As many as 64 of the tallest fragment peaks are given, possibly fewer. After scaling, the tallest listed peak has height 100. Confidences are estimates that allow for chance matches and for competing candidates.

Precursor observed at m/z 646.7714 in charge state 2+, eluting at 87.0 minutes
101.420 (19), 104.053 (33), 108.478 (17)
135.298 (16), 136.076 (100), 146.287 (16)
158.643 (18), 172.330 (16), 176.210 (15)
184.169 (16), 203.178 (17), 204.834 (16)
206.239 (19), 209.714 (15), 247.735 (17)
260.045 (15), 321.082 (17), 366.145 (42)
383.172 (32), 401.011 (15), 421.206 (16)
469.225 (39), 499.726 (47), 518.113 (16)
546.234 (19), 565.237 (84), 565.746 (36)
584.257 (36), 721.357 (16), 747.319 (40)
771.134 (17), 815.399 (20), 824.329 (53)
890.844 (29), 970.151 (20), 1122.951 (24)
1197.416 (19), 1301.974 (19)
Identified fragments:
469.23  y3 +RMY
584.26  y4 +D
747.32  y5 +Y
383.17  b3 +(pyro)-QRD
546.23  b4 +Y
824.33  b6 +YD
366.15  b3-17
104.05  imm M
136.08  imm Y
What it could be:
1. (pyro)-QRDYYDRMY - 99%
Elemental formula: C57H77N15O18S; Calculated mass: 1291.5292 Da; Precursor error: -0.7 ppm; Bonds covered: 4 of 8; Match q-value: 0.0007; Species: Homo sapiens; Measured neutral mass: 1291.528 Da; Residues the ladder does not order: Q1-D3, R7-Y9

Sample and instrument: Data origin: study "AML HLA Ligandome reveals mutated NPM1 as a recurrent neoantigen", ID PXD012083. In terms of species, the sample is from Homo sapiens. The study profiles HLA class I and class II (HLA-DR) ligandomes of primary acute myeloid leukemia tumor samples and two AML cell lines to look for endogenous neoantigens from recurrent shared mutations such as NPM1. Thirteen patient PBMC samples were each measured three times with complementary acquisition methods on an Orbitrap Elite, and the cell lines were measured on a Fusion Lumos. Cell lysis, HLA class I capture with W6/32 or HLA-DR capture with L243 on Protein A Sepharose, acetic acid elution, MWCO filtration, C18 StageTip desalting; nanoLC-MS/MS on in-house C18 columns, Orbitrap Elite (patients) or Fusion Lumos (cell lines). Sample details: material: peripheral blood mononuclear cells; clinical group: acute myeloid leukemia; extract: HLA-bound peptides (immunoprecipitation). Digestion enzyme: none used. MS2 fragmentation method: HCD.